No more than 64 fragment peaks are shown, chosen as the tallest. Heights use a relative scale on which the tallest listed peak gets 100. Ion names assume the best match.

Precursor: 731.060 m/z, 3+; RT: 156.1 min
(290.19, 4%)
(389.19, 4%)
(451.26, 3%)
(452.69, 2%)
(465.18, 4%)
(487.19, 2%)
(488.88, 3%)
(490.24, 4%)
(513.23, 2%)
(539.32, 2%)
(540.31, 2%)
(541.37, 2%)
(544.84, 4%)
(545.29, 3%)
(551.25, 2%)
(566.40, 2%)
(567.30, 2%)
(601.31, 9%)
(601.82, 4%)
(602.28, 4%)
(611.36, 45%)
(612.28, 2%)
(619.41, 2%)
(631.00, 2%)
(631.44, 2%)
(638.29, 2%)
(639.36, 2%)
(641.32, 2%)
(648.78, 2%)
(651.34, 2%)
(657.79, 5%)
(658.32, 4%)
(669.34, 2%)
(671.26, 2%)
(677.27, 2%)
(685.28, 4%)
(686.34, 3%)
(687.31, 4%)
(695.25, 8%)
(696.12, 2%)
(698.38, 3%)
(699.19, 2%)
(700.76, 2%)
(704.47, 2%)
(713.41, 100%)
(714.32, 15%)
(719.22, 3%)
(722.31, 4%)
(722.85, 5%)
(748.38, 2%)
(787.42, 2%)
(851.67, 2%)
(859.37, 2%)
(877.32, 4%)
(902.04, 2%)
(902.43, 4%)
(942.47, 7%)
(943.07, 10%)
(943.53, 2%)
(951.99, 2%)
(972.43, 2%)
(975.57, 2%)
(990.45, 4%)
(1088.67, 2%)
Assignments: y2 +DR (290.19); y3 +V (389.19); y4 +T (490.24); y6 +EE (748.38); y7 +E (877.32); y8 +L (990.45); b3-H2O (658.32); b10-H2O++ (713.41); b14-H2O++ (942.47); b8++ or y5-H2O (601.31)
Ranking:
  [TMTpro]-LEELDALLLEEETVDR (confidence 90%)
Modifications: a TMTpro tag on the N-terminus; Elemental formula: C89[13C]7H160N20[15N]2O35; Intensity explained: 41%; Protein: Proline-rich protein 14 (PRR14, Q9BWN1); Stretches of unproven order: L1-L8, D15-R16

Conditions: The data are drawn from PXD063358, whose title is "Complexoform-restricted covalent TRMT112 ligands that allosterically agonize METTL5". Sample: Homo sapiens. Ramos cells treated with competitors (50 µM, 3 h) then alkyne probes (10 µM, 1 h); lysate click-conjugated to biotin-azide, streptavidin-enriched, on-bead trypsin digest, TMT labelled, fractionated; C18 nanoLC, Orbitrap MS3-based TMT quantification. Sample conditions: strain: Ramos; material: cells; extract: streptavidin enrichment of probe-labelled proteins (protein-directed ABPP); method: TMT multiplex, MS3, Orbitrap; multiplexed conditions: DMSO or competitors FWG-1A, FWG-1B, FWG-2A, FWG-2B (50 µM, 3 h) followed by alkyne probes FWG-3A, FWG-3B, FWG-4A, FWG-4B (10 µM, 1 h); fraction: 04. The proteins had been digested by trypsin. Precursor fragmentation: CID. Fragments were measured at unit resolution, so match them within 0.5 m/z.